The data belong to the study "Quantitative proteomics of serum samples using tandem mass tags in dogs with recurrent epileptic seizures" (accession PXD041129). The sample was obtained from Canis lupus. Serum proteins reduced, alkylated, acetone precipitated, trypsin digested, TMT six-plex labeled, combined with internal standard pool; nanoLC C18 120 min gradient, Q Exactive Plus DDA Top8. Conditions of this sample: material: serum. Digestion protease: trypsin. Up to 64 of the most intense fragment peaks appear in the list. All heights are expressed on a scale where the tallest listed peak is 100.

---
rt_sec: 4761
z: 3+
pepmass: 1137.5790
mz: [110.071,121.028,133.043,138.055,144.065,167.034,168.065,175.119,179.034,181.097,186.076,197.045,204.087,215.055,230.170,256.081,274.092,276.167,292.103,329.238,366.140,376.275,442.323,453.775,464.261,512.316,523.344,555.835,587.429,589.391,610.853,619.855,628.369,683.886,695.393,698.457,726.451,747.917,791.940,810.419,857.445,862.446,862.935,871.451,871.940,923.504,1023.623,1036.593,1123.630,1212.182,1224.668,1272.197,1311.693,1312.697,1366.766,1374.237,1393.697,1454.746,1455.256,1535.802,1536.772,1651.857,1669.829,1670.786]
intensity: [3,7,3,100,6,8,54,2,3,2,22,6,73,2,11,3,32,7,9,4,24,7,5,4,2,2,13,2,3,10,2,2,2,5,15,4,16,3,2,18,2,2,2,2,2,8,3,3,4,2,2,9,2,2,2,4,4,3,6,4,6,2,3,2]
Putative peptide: (tmt)-VLFHPTVSQQQSC(cam)PTC(cam)STSLLN(deam)GDFK(tmt)
P(correct): 99%
Mods: a TMT 6/10/11-plex tag on the N-terminus, carbamidomethylation on C13, carbamidomethylation on C16, deamidation on N22 and a TMT 6/10/11-plex tag on K26; Error: +2.9 ppm; Explained intensity: 28%; Backbone bonds with an ion: 18 of 25; Precursor neutral mass: 3409.715 Da; Stretches of unproven order: P5-V7, S12-C13, P14-C16, T18-S19, G23-D24
Assigned peaks: 810.419 (y5) | 726.451 (b4) | 695.393 (y4) | 523.344 (y2) | 230.170 (intact tag) | 589.391 (b3) | 923.504 (y6) | 376.275 (y1) | 442.323 (b2) | 683.886 (b10^2) | 698.457 (a4) | 329.238 (b1) | 453.775 (b6-18^2) | 110.071 (Imm-H) | 1669.829 (y13) | 747.917 (b11^2) | 1023.623 (b7) | 1036.593 (y7) | 133.043 (Imm-C(cam)) | 1224.668 (y9) | 1312.697 (y10 isotope) | 619.855 (b9^2) | 862.935 (b13-17^2) | 1311.693 (y10) | 555.835 (b8^2) | 871.451 (b13^2) | 1366.766 (b10) | 512.316 (b7^2) | 610.853 (b9-18^2) | 862.446 (b13-18^2)